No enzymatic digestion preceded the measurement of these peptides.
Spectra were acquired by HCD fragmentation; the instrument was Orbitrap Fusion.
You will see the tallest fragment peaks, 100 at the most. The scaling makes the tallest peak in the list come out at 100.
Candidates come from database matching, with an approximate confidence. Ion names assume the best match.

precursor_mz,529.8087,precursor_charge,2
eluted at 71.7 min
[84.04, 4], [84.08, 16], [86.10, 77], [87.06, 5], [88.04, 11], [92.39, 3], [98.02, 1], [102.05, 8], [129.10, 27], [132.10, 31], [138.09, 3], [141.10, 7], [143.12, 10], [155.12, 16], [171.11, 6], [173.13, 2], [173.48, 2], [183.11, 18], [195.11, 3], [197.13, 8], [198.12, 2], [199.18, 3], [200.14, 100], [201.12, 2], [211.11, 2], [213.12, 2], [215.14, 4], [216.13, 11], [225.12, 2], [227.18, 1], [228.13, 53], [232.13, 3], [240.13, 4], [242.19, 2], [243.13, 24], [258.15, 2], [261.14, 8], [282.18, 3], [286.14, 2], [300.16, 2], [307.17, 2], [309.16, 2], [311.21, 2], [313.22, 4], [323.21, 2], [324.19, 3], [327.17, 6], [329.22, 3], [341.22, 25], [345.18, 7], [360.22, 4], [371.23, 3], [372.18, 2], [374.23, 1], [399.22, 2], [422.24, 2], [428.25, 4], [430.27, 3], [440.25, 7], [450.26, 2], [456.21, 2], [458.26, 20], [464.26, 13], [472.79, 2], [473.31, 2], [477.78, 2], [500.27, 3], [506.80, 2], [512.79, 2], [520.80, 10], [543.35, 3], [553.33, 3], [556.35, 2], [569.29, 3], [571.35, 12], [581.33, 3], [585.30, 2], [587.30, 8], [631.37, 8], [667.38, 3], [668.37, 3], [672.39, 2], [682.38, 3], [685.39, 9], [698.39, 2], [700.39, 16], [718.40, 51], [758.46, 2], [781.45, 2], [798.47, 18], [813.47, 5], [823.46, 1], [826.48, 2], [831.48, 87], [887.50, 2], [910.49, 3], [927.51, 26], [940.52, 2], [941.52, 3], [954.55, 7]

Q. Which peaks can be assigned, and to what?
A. 200.14 a2, 831.48 y7, 86.10 imm L/I, 228.13 b2, 718.40 y6, 132.10 y1, 927.51 b8, 341.22 b3, 243.13 y2-H2O, 458.26 int(LSKE), 798.47 b7, 183.11 int(LS-H2O), 84.08 imm K-NH3, 700.39 y6-H2O, 464.26 b8 2+, 216.13 int(SK), 520.80 precursor-H2O 2+, 685.39 b6, 261.14 y2, 631.37 y5, 102.05 imm E, 345.18 int(SKE), 327.17 int(SKE-H2O), 813.47 y7-H2O, 87.06 a1, 84.04 imm E-H2O, 428.25 b4, 240.13 int(KE-H2O), 313.22 a3, 329.22 int(LSK), 324.19 b3-NH3, 910.49 b8-NH3, 199.18 int(LL-CO), 668.37 b6-NH3, 500.27 int(KEIE), 371.23 int(KEI), 667.38 b6-H2O, 198.12 int(SK-H2O), 781.45 b7-NH3, 323.21 b3-H2O, 472.79 y8 2+, 201.12 int(LS), 372.18 int(EIE), 258.15 int(KE), 173.13 int(LS-CO), 556.35 b5, 211.11 b2-NH3, 311.21 int(LSK-H2O), 227.18 int(LL), 374.23 y3

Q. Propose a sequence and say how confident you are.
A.
#1 NLLSKEIEL: 99%

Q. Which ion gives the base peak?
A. The signal at m/z 200.14 corresponds to a2, namely the first 2 residues (NL), charge 1+, minus CO.

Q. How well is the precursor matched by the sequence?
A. A theoretical m/z of 529.8082 puts the error at +0.9 ppm.

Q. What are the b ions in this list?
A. b2, b3, b4, b5, b6, b7 and b8.